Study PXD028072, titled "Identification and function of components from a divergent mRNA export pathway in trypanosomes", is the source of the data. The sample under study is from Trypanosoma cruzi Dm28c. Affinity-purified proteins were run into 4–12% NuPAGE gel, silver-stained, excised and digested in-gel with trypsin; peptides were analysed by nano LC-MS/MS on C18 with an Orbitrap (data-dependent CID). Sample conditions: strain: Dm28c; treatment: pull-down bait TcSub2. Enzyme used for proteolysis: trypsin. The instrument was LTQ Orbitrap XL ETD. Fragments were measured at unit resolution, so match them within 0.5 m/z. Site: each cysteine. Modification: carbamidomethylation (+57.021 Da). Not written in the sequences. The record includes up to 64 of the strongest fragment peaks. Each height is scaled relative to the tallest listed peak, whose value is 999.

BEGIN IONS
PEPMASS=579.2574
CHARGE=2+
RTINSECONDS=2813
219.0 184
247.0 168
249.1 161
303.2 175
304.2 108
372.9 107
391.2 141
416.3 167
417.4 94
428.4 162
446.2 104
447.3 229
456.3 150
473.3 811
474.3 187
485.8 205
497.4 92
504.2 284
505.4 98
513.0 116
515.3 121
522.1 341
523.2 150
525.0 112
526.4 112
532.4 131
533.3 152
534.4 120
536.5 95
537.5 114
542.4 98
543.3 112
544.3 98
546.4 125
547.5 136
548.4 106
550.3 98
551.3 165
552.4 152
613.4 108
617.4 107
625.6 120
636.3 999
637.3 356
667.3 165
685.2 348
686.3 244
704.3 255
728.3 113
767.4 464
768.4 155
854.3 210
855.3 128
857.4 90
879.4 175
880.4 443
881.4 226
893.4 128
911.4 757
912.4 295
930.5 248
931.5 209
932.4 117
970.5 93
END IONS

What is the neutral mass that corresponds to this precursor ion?
In daltons, 1156.500, from (m/z − 1.00728) × 2.

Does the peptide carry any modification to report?
The answer is no.

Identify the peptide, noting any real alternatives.
DMGSMYGLQR (high)

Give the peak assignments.
y(2) = 303.2; y(3) = 416.3; y(4) = 473.3; y(5) = 636.3; y(6) = 767.4; y(7) = 854.3; y(8) = 911.4; b(2) = 247.0; b(4) = 391.2; b(5) = 522.1; b(6) = 685.2; y(8)-H2O = 893.4; b(5)-H2O = 504.2; a(2) = 219.0; y(4)-NH3 or y(8)(2+) = 456.3; y(4) 13C = 474.3; b(5)-H2O 13C = 505.4; b(5) 13C = 523.2; y(5) 13C = 637.3; y(6) 13C = 768.4; y(8) 13C = 912.4

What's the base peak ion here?
Peak m/z 636.3 -> y(5): the last 5 residues (YGLQR), charge 1+.

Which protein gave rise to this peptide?
Present in the outer mitochondrial membrane proteome 22 (C3747_223g19, A0A2V2VX26), residues 291 to 300; it is shared, with other genes numbering 1.